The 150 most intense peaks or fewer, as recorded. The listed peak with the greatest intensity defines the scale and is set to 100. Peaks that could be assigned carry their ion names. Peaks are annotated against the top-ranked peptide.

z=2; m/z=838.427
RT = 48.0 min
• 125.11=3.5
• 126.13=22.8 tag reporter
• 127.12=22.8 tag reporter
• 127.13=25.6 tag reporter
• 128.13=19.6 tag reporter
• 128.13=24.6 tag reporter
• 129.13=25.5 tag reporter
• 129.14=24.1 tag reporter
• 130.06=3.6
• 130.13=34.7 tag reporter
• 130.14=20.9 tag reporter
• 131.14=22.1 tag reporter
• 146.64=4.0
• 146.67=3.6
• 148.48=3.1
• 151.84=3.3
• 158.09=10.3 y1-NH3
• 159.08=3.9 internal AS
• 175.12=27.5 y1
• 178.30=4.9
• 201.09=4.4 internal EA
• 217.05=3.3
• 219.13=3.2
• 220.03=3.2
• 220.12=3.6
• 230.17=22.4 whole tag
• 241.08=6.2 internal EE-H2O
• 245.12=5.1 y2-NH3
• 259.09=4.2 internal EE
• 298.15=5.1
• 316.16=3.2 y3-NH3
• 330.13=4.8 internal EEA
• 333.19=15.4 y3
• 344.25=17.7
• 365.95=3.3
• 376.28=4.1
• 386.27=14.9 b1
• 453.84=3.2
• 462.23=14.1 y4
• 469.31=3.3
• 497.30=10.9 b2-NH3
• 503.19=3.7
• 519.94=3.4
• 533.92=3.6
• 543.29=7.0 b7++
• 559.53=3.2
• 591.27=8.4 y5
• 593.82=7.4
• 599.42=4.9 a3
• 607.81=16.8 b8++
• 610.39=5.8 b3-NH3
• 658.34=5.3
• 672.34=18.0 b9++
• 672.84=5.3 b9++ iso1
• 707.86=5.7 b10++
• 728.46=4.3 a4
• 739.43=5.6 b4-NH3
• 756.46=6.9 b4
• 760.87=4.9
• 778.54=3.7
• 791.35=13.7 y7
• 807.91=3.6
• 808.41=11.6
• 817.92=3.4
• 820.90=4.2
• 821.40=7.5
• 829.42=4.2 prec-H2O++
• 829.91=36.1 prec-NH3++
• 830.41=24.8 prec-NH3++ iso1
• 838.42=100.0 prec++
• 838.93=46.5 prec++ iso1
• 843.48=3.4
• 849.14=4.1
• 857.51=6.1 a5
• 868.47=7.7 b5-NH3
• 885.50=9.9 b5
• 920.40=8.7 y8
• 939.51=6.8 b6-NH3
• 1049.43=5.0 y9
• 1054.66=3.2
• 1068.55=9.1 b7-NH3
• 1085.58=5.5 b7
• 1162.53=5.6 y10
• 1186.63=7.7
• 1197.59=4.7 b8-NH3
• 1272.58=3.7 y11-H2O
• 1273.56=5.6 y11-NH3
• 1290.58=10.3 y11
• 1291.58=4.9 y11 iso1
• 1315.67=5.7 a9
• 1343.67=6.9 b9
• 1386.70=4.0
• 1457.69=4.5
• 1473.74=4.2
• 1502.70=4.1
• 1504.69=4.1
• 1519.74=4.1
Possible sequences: {"[TMT6plex]-RQLEEAEEEASR": 0.99}
Modifications: a TMT 6/10/11-plex tag on the N-terminus; Theoretical neutral mass: 1674.8376 Da; Cleavages seen: 10 of 11; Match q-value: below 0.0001; Stretches of unproven order: A6-E7

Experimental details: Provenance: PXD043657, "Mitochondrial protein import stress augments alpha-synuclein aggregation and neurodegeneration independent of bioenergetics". The sample analysed here came from Mus musculus. Recorded for this sample: material: spinal cord, Triton X-100 insoluble fraction; extract: 0.5% Triton X-100 insoluble fraction. Digestion: trypsin. Data were collected on Orbitrap Fusion Lumos.